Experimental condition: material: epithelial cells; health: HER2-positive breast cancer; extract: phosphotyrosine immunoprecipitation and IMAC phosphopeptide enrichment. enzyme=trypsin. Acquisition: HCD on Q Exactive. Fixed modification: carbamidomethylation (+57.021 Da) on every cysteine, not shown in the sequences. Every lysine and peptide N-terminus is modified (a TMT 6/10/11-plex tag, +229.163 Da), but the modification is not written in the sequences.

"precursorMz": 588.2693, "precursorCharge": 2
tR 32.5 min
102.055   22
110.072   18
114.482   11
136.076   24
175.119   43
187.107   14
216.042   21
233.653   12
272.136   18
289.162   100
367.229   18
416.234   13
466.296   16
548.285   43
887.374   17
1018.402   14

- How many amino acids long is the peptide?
  Number of residues: 7.

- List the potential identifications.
  GEY[Phospho]IDNR, probability 99%

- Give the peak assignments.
  175.12 = y1; 289.16 = y2; 416.23 = b2; 887.37 = b5; 272.14 = y2-NH3; 102.06 = imm(E); 136.08 = imm(Y); 216.04 = imm(Y(ph))

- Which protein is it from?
  B-cell linker protein (BLNK, Q8WV28), residues 117 to 123.

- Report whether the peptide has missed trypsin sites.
  Zero.